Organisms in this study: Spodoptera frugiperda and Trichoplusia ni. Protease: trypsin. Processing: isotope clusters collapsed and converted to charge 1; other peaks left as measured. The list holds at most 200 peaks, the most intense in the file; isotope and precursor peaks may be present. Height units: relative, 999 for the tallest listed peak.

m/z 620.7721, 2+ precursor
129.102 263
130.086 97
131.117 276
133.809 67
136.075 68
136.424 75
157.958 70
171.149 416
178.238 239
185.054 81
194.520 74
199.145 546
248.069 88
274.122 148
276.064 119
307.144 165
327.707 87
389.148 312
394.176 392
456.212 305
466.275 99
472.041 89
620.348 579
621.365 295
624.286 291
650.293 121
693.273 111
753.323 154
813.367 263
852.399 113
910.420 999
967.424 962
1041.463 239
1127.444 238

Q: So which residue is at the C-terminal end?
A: Lysine (K)

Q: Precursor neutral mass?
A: It comes to 1239.530 Da, via (m/z − 1.00728) × 2.

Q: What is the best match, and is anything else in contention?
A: LC[+57.0215]DVEMVSC[+57.0215]K
Estimated confidence: 99%

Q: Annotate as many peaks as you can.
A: 129.102 y1-H2O, 130.086 y1-NH3, 274.122 b2, 307.144 y2, 389.148 b3, 394.176 y3, 624.286 y5, 753.323 y6, 852.399 y7, 967.424 y8, 1127.444 y9

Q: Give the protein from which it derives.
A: Neurogenic locus Notch protein isoform X1 (LOC118262320, A0A9R0DVQ9, Spodoptera frugiperda), residues 1121 to 1130 (shared; other genes: 2).